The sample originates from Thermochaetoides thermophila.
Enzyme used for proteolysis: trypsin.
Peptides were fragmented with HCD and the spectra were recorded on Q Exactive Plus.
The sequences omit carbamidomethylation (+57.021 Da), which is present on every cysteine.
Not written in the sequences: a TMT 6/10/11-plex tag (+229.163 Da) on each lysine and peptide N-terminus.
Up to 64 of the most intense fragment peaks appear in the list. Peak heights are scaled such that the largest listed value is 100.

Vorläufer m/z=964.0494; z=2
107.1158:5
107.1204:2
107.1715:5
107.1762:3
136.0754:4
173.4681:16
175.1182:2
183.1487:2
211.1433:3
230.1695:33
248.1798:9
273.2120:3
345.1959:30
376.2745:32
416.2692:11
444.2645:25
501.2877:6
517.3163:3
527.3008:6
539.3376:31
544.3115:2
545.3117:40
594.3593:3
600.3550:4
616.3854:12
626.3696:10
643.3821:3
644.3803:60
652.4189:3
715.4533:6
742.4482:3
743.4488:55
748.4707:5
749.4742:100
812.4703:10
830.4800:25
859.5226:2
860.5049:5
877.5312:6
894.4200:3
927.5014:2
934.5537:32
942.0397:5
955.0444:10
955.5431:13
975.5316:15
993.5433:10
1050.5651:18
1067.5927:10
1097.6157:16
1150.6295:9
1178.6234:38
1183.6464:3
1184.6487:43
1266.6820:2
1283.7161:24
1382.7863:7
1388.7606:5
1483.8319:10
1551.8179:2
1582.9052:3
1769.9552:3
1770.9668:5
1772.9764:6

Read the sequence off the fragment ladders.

Precursor (2+) at m/z 964.0494: neutral mass 1926.084 Da.

Reading the y ions from the C-terminus, with water plus a proton (19.018) as the start:
y1 376.2745: +357.2567 = K(+229.16)
y2 539.3376: +163.0631 = Y
y3 652.4189: +113.0813 = L/I
y4 749.4742: +97.0553 = P
y5 877.5312: +128.0570 = Q
y6 934.5537: +57.0225 = G
y7 1097.6157: +163.0620 = Y
y8 1184.6487: +87.0330 = S
y9 1283.7161: +99.0674 = V
y10 1382.7863: +99.0702 = V
y11 1483.8319: +101.0456 = T
y12 1582.9052: +99.0733 = V
Interval from the last y ion to the full peptide (MH+): 344.19 = D with the terminal +229.16

b series, read from the N-terminus, starting from a proton (1.007):
b1 345.1959: +344.1886 = D with the terminal +229.16
b2 444.2645: +99.0686 = V
b3 545.3117: +101.0472 = T
b4 644.3803: +99.0686 = V
b5 743.4488: +99.0685 = V
b6 830.4800: +87.0312 = S
b7 993.5433: +163.0633 = Y
b8 1050.5651: +57.0218 = G
b9 1178.6234: +128.0583 = Q
b11 1388.7606: +210.1372 = possibly L/I + P (order not shown)
b12 1551.8179: +163.0573 = Y
Delta mass, final b ion to full peptide (MH+ minus water): 357.26 = K(+229.16)

Peptide: DVTVVSYGQPLYK | calculated mass: 1926.087 Da. Caveat: nothing in these steps tells L from I.

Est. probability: 99%
Annotation:
* 136.0754 = imm Y
* 183.1487 = PL-CO internal
* 211.1433 = PL internal
* 230.1695 = intact tag
* 345.1959 = b1
* 376.2745 = y1
* 416.2692 = a2
* 444.2645 = b2
* 517.3163 = a3
* 527.3008 = b3-H2O
* 539.3376 = y2
* 545.3117 = b3
* 616.3854 = a4
* 626.3696 = b4-H2O
* 644.3803 = b4
* 652.4189 = y3
* 715.4533 = a5
* 743.4488 = b5
* 749.4742 = y4
* 812.4703 = b6-H2O
* 830.4800 = b6
* 860.5049 = y5-NH3
* 877.5312 = y5
* 934.5537 = y6
* 955.0444 = p-H2O²⁺
* 955.5431 = p-NH3²⁺
* 975.5316 = b7-H2O
* 993.5433 = b7
* 1050.5651 = b8
* 1097.6157 = y7
* 1150.6295 = a9
* 1178.6234 = b9
* 1184.6487 = y8
* 1266.6820 = y9-NH3
* 1283.7161 = y9
* 1382.7863 = y10
* 1388.7606 = b11
* 1483.8319 = y11
* 1551.8179 = b12
* 1582.9052 = y12